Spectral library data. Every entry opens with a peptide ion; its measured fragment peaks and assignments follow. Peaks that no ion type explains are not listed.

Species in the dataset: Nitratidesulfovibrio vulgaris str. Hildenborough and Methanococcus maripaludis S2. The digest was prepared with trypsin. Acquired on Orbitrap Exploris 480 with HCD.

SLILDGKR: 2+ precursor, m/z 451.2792
173.129, 71 (a2) | 175.119, 8 (y1) | 199.181, 13 (int LI-28) | 201.124, 41 (b2) | 227.176, 6 (int LI)
294.678, 5 (y5^2+) | 301.152, 1 (int DGK) | 314.207, 13 (b3) | 342.206, 1 (int ILD) | 343.209, 1 (y3-17)
351.220, 22 (y6^2+) | 360.236, 30 (y3) | 407.763, 3 (y7^2+) | 458.239, 2 (y4-17) | 475.263, 41 (y4)
570.335, 2 (y5-18) | 571.323, 3 (y5-17) | 588.348, 100 (y5) | 683.418, 1 (y6-18) | 684.407, 3 (y6-17)
701.432, 81 (y6) | 814.513, 1 (y7)
Assignment confidence: 0.99

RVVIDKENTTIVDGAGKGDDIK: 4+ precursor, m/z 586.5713
129.103, 49 (y1-18) | 130.087, 15 (y1-17) | 147.113, 37 (y1) | 242.187, 8 (y2-18) | 260.198, 100 (y2)
355.247, 11 (b3) | 411.747, 15 (b7-18^2+) | 420.752, 15 (b7^2+) | 430.729, 27 (y9^2+) | 468.330, 18 (b4)
477.774, 10 (b8^2+) | 519.292, 10 (b9-18^2+) | 537.777, 12 (y11^2+) | 547.274, 20 (y5) | 569.816, 16 (b10-18^2+)
578.822, 12 (b10^2+) | 582.069, 10 (precursor-18^4+) | 582.318, 16 (precursor-17^4+) | 583.359, 35 (b5) | 594.321, 8 (y12^2+)
626.360, 13 (b11-18^2+) | 635.366, 12 (b11^2+) | 644.841, 11 (y13^2+) | 657.022, 8 (b19^3+) | 695.363, 81 (y14^2+)
711.458, 12 (b6) | 732.392, 18 (y7) | 742.413, 20 (b13^2+) | 752.387, 8 (y15^2+) | 840.500, 7 (b7)
860.454, 12 (y9) | 975.479, 17 (y10) | 1074.547, 10 (y11)
Assignment confidence: 0.99

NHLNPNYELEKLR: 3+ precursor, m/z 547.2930
102.055, 21 (Imm-E) | 110.072, 15 (Imm-H) | 136.076, 83 (Imm-Y) | 175.120, 22 (y1) | 212.104, 24 (int NP)
235.083, 33 (b2-17) | 252.110, 64 (b2) | 329.718, 15 (y5^2+) | 365.194, 29 (b3) | 416.300, 33 (y3)
475.774, 13 (y7^2+) | 479.238, 85 (b4) | 541.618, 15 (precursor-17^3+) | 545.343, 69 (y4) | 572.805, 16 (y9-17^2+)
581.320, 57 (y9^2+) | 638.346, 14 (y10^2+) | 658.427, 100 (y5) | 690.336, 43 (b6) | 769.462, 12 (y6-18)
787.471, 66 (y6) | 853.397, 14 (b7) | 950.534, 58 (y7) | 982.435, 12 (b8)
Assignment confidence: 0.99

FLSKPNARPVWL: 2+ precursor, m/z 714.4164
120.081, 12 (Imm-F) | 159.092, 3 (Imm-W) | 198.125, 5 (int SK-18) | 216.135, 32 (int SK) | 233.166, 19 (a2)
261.161, 9 (b2) | 318.183, 3 (y2) | 348.193, 5 (b3) | 439.244, 2 (int PNAR) | 476.775, 5 (y8^2+)
540.822, 8 (y9^2+) | 555.828, 2 (b10^2+) | 584.338, 8 (y10^2+) | 635.368, 2 (int PNARPV) | 640.880, 4 (y11^2+)
648.867, 2 (b11^2+) | 705.415, 2 (precursor-18^2+) | 705.906, 3 (precursor-17^2+) | 855.489, 4 (y7) | 914.525, 2 (b8)
952.541, 100 (y8) | 1080.637, 5 (y9) | 1110.646, 2 (b10) | 1167.669, 22 (y10)
Assignment confidence: 0.99